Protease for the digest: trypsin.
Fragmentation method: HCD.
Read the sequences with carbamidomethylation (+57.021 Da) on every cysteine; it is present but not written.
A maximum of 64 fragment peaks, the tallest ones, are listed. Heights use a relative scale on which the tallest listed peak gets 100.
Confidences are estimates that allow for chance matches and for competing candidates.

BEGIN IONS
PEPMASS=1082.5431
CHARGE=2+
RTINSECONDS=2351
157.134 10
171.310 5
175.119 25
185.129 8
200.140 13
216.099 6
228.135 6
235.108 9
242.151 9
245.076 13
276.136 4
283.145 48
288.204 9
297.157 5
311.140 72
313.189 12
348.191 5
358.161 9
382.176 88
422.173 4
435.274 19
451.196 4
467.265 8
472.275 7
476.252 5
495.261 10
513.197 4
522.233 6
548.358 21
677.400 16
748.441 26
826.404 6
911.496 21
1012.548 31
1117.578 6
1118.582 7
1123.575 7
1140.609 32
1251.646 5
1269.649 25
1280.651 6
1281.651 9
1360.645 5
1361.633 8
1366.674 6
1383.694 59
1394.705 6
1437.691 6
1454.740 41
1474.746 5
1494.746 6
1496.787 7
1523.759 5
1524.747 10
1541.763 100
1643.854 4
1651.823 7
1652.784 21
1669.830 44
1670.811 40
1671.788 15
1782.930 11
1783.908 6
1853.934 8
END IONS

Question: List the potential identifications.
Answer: FYALQSANEQTYAELFIR
Assignment confidence: very high

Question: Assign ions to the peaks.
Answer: 175.119 is y(1), 288.204 is y(2), 435.274 is y(3), 548.358 is y(4), 677.400 is y(5), 748.441 is y(6), 911.496 is y(7), 1012.548 is y(8), 1140.609 is y(9), 1269.649 is y(10), 1383.694 is y(11), 1454.740 is y(12), 1541.763 is y(13), 1669.830 is y(14), 1853.934 is y(16), 311.140 is b(2), 382.176 is b(3), 495.261 is b(4), 1123.575 is y(9)-17, 1251.646 is y(10)-18, 1366.674 is y(11)-17, 1437.691 is y(12)-17, 1523.759 is y(13)-18, 1524.747 is y(13)-17, 1651.823 is y(14)-18, 1652.784 is y(14)-17, 826.404 is y(14)-18(2+), 283.145 is a(2), 467.265 is a(4), 157.134 is int AL-28, 185.129 is int AL, 216.099 is int QS, 235.108 is int YA, 242.151 is int LQ, 313.189 is int ALQ, 348.191 is int YAL, 476.252 is int YALQ

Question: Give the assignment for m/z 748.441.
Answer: m/z 748.441, ion y(6), the last 6 residues (AELFIR), charge 1+.

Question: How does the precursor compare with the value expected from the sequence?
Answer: The expected m/z is 1082.5391, making the error +3.7 ppm.

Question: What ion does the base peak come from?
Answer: At m/z 1541.763: y(13), corresponding to the last 13 residues (SANEQTYAELFIR), charge 1+.